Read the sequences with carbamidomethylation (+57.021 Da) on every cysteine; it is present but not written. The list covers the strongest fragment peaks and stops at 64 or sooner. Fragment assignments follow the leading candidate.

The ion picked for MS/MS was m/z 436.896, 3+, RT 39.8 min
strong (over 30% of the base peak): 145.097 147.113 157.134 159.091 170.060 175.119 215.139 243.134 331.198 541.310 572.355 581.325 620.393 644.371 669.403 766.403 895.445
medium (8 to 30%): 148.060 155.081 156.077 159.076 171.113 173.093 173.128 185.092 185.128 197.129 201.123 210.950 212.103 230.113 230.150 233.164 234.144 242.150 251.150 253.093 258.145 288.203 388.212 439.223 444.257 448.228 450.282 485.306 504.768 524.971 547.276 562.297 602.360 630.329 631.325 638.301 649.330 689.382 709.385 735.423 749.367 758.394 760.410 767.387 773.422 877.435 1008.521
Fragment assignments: y1 +K at 147.113; y3 +FR at 450.282; y4 +M at 581.325; y5 +Q at 709.385; y6 +G at 766.403; y7 +E at 895.445; y7 2+ at 448.228; y8 +L at 1008.521; y8 2+ at 504.768; b2 +AT at 173.093; b3 +G at 230.113; y7-H2O at 877.435; y7-H2O 2+ at 439.223; b2-H2O at 155.081; b3-H2O at 212.103; a2 at 145.097; internal GAL at 242.150
Putative peptide: ATGALEGQMFRK
P(correct): 99%
Chemical formula: C56H93N17O17S
Calculated mass: 1307.6656 Da
Intensity explained: 28%
Neutral mass: 1307.666 Da
Cleavage: one end was not made by the enzyme
Order taken from the database: A1-T2, F10-R11

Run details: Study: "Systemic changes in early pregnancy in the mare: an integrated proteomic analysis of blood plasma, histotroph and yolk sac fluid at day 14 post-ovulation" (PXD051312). This sample is of Equus caballus origin. Digested with trypsin. Fragmentation | HCD.